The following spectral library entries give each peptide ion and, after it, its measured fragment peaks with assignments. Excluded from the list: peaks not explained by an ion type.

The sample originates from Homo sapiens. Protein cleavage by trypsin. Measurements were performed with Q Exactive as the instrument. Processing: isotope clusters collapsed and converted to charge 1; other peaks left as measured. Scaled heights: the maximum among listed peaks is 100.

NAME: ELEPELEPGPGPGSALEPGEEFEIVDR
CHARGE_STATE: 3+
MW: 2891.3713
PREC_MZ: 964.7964
No.	MZ	rel. int.	Ion
1	120.082	7	immonium F
2	155.082	6	internal PG
3	175.120	16	y1
4	199.110	5	internal EP-28
5	209.093	3	internal EP-18
6	212.105	4	internal GPG
7	215.141	9	a2
8	225.124	3	b2-18
9	227.104	17	internal EP
10	243.136	10	b2
11	284.126	4	internal EPG
12	290.146	3	y2
13	309.158	5	internal PGPG
14	329.183	3	internal GSAL
15	340.190	8	internal LEP
16	372.181	5	b3
17	389.215	3	y3
18	413.170	4	internal EPGE
19	445.222	2	y7-18(2+)
20	451.219	3	b4-18
21	469.233	13	b4
22	502.303	6	y4
23	555.281	2	internal PGSALE
24	580.265	3	b5-18
25	598.280	5	b5
26	631.344	4	y5
27	689.281	4	internal PGEEFE
28	711.357	7	b6
29	778.414	8	y6
30	840.403	7	b7
31	901.446	3	y17(2+)
32	907.454	10	y7
33	1018.490	2	y8-18
34	1036.502	3	y8
35	1093.525	15	y9
36	1190.577	100	y10
37	1301.611	4	y11-18
38	1319.625	8	y11
39	1432.710	7	y12
40	1503.731	3	y13
41	1898.933	5	y18
42	2052.996	10	y20
END
Probability: 99%

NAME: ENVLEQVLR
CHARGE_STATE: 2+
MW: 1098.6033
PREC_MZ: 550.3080
No.	MZ	rel. int.	Ion
1	158.094	12	y1-17
2	175.120	67	y1
3	216.099	13	a2
4	226.084	41	b2-18
5	227.068	7	b2-17
6	244.094	47	b2
7	271.176	13	y2-17
8	288.206	15	y2
9	325.153	10	b3-18
10	327.205	5	internal NVL
11	341.221	5	internal QVL
12	357.177	8	internal EQV
13	371.193	6	internal LEQ
14	387.275	10	y3
15	515.335	37	y4
16	626.366	11	y5-18
17	644.378	94	y5
18	757.462	100	y6
19	856.533	22	y7
END
Probability: 99%